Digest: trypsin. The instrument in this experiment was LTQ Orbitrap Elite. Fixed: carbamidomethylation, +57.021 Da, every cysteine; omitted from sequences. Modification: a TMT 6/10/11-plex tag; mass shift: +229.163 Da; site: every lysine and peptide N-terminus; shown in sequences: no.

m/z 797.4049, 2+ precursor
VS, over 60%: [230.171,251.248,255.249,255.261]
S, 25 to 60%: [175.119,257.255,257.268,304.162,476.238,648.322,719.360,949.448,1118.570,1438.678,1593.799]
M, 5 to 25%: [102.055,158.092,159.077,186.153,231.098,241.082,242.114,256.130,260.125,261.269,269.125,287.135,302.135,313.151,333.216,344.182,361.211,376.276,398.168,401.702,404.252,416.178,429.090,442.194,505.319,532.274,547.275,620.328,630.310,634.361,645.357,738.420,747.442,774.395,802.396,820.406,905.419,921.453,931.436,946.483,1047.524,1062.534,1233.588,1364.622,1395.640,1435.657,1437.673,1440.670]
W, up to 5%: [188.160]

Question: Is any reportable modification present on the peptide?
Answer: Negative.

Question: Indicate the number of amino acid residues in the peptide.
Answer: 12 residues long.

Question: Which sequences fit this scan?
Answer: MDATATELVEER (0.99)

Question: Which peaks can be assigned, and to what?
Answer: Imm-E (102.055); y_1-NH3 (158.092); y_1 (175.119); intact tag (230.171); y_2-NH3 (287.135); int. ATE (302.135); y_2 (304.162); a_1 (333.216); int. TEL (344.182); b_1 (361.211); y_3-NH3 (416.178); b_2 (476.238); y_4 (532.274); b_3 (547.275); a_4 (620.328); b_4-H2O (630.310); y_5 (645.357); b_4 (648.322); b_5 (719.360); y_6 (774.395); b_6-H2O (802.396); b_6 (820.406); a_7 (921.453); b_7-H2O (931.436); y_8 (946.483); b_7 (949.448); y_9 (1047.524); b_8 (1062.534); y_10 (1118.570); y_11 (1233.588); prec (1593.799)

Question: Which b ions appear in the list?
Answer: b1, b2, b3, b4, b5, b6, b7 and b8.

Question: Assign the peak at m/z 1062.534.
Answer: The peak at m/z 1062.534 is the ion b_8, which here means the first 8 residues (MDATATEL), charge 1+.

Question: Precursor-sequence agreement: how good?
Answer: Against the calculated m/z of 797.4032, the error is +2.1 ppm.